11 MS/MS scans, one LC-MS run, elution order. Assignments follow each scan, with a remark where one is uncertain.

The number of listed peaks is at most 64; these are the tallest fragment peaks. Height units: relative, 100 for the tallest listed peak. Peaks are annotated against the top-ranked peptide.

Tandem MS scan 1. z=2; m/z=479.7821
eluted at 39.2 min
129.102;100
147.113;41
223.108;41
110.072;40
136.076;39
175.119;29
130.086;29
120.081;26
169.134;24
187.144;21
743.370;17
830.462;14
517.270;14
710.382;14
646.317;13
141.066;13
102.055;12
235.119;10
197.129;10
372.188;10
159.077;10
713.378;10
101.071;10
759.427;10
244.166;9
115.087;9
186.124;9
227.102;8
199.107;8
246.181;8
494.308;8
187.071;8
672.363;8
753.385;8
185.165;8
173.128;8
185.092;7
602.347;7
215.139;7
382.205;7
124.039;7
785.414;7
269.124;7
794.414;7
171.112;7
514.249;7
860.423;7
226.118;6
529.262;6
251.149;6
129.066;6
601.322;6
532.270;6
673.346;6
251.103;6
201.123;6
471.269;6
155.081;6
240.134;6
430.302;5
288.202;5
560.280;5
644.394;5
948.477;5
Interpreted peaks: -
Peptide matches: unidentified

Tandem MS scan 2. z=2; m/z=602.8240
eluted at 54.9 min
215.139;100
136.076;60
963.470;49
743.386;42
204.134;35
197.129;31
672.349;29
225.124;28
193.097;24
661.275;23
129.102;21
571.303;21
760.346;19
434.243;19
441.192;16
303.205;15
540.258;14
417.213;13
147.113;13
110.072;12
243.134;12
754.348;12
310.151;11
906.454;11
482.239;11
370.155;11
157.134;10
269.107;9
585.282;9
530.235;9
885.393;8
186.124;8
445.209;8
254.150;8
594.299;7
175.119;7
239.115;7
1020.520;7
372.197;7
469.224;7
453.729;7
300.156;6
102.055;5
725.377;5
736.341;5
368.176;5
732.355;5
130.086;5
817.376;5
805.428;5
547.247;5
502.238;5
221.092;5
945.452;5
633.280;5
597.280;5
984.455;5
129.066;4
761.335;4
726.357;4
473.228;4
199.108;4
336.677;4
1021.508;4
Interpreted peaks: -
Peptide matches: not identified

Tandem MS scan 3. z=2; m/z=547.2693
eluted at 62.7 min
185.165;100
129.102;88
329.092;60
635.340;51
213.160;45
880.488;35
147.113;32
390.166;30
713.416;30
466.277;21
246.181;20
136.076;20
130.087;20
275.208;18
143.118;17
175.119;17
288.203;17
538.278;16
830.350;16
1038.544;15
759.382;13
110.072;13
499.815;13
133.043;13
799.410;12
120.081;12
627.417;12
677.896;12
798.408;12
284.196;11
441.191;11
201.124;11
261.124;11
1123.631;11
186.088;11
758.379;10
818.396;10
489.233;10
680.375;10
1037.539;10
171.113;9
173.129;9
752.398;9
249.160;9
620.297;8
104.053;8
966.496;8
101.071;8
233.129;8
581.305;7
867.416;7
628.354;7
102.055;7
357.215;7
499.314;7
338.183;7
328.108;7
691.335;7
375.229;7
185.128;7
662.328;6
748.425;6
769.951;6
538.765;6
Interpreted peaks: [(101.071, "a1"), (133.043, "immonium C(cam)"), (175.119, "y1"), (186.088, "b2"), (328.108, "b3-H2O"), (329.092, "b3-NH3"), (441.191, "b4-H2O"), (489.233, "y5-H2O"), (538.278, "precursor-H2O^2+"), (538.765, "precursor-NH3^2+"), (635.340, "y6"), (748.425, "y7")]
Peptide matches:
#1 QGC[+57.0215]IKSSASR	possible
#2 SKSGEETEVK	unlikely
Different peptides fit this precursor.

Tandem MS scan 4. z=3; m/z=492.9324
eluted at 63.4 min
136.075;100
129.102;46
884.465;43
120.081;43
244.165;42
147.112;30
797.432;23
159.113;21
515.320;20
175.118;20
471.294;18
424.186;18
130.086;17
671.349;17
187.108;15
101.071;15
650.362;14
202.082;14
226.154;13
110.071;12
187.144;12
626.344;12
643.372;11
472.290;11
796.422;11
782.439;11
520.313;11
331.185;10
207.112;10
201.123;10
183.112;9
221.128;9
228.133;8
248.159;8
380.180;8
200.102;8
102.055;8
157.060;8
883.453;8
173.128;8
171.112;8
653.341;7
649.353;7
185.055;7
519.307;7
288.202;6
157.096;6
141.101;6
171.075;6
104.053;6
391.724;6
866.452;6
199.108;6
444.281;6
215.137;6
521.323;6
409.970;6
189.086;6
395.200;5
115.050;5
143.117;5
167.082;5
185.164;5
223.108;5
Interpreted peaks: [(101.071, "immonium Q"), (104.053, "immonium M"), (129.102, "y1-H2O"), (130.086, "y1-NH3"), (136.075, "immonium Y"), (147.112, "y1"), (226.154, "b2"), (244.165, "y2"), (444.281, "y4"), (515.320, "y5"), (626.344, "y6-NH3"), (643.372, "y6"), (653.341, "b6-H2O"), (671.349, "b6")]
Peptide matches:
#1 KPMLNSYQASLPK	probable
Chemical formula: C66H109N17O19S
Precursor mass error: -3.6 ppm
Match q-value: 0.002

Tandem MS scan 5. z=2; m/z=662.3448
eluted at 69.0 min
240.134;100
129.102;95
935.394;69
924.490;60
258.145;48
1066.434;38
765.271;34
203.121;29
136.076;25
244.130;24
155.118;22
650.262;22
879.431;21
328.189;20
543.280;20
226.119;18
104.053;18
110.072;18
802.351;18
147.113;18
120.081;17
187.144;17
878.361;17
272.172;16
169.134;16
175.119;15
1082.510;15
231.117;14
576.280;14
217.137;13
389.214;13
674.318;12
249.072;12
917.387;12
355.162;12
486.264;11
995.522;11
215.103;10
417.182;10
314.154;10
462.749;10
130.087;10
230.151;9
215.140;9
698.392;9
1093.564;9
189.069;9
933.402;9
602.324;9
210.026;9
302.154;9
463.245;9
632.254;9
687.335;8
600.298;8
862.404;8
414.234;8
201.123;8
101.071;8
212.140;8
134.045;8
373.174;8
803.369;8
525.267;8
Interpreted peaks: [(101.071, "immonium Q"), (104.053, "immonium M"), (129.102, "y1-H2O"), (130.087, "y1-NH3"), (136.076, "immonium Y"), (147.113, "y1"), (203.121, "a2"), (231.117, "b2"), (258.145, "y2-NH3"), (314.154, "b3-H2O"), (389.214, "y3"), (602.324, "y5"), (862.404, "y7-NH3"), (879.431, "y7"), (1093.564, "y9")]
Peptide matches:
#1 VMTINYNVNQK	likely

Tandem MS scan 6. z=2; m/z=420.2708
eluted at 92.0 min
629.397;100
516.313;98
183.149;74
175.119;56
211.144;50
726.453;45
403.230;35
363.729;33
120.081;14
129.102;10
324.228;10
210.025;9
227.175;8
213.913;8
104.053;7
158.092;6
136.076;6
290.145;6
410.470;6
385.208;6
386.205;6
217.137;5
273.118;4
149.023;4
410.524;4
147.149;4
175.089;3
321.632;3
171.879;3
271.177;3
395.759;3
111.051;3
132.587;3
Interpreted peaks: -
Peptide matches: none found

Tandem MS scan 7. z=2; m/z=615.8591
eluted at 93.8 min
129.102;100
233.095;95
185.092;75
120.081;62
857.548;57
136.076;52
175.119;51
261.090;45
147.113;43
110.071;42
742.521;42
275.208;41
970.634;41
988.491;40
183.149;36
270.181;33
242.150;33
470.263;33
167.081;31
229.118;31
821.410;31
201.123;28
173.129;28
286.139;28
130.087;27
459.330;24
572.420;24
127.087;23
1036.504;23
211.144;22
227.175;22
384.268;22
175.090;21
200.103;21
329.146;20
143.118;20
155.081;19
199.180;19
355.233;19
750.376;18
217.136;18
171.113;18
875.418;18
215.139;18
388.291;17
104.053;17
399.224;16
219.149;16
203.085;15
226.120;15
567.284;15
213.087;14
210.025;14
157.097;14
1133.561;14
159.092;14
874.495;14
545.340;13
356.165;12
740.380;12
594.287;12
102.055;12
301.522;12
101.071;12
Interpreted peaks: -
Peptide matches: unknown

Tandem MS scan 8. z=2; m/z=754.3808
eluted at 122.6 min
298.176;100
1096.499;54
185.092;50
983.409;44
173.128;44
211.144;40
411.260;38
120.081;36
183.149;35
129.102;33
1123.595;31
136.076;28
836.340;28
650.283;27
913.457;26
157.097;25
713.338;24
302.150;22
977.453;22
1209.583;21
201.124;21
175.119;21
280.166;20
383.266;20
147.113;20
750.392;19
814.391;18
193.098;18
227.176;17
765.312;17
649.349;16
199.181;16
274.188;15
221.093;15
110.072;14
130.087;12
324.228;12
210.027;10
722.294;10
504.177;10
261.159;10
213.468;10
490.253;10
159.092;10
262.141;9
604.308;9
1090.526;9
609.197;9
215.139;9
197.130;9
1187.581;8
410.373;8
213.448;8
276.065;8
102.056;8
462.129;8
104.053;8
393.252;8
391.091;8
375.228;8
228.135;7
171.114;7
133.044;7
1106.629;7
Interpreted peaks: -
Peptide matches: none found

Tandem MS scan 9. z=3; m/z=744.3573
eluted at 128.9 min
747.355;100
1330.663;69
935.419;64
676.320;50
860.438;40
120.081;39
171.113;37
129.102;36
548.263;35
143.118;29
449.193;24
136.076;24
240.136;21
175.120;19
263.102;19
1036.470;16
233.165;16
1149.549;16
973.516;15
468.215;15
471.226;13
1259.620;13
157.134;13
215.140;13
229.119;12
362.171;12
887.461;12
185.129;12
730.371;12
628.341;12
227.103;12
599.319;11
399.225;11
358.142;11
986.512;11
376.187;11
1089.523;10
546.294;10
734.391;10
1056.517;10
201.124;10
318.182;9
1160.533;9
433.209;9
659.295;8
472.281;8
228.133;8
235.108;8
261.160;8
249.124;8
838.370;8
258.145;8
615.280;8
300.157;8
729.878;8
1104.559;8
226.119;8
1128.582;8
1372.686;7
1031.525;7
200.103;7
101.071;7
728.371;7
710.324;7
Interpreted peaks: -
Peptide matches: unidentified

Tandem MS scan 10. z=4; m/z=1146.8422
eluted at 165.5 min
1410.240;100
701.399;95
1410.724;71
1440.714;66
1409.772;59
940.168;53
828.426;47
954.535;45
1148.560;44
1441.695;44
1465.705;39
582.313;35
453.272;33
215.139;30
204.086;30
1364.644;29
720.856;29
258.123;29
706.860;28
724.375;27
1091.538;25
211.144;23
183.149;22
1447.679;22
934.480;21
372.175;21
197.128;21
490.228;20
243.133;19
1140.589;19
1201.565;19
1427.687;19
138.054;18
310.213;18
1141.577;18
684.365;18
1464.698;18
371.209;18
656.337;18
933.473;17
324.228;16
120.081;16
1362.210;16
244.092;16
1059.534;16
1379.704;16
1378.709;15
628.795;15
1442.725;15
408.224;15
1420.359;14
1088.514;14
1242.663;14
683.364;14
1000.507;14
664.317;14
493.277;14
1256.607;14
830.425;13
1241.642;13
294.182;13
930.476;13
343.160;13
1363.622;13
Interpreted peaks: -
Peptide matches: none found

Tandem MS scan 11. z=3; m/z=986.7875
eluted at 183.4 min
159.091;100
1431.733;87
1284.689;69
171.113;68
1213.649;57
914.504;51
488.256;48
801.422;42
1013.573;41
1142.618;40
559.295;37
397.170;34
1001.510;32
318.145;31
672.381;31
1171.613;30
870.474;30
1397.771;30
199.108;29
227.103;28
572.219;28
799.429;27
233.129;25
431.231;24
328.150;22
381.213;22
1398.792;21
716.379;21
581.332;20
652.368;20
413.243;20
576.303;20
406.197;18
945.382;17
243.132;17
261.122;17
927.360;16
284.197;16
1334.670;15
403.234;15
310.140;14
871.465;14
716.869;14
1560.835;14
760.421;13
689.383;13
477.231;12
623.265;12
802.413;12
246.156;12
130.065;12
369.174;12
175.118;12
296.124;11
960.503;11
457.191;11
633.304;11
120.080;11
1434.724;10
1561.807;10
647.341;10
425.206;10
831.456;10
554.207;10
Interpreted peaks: -
Peptide matches: no confident match

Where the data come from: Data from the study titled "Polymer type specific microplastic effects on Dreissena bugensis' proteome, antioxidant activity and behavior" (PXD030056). The sample under study is from Dreissena rostriformis bugensis. Digestive gland lysed in urea/thiourea/CHAPS buffer, sonicated, reduced, alkylated and trypsin-digested in solution; nano-LC on PepMap C18 (50 cm) with 170 min gradient; Q Exactive HF-X data-dependent acquisition, top 15. Recorded for this sample: material: digestive gland. Enzyme: trypsin. Source instrument: Q Exactive HF-X.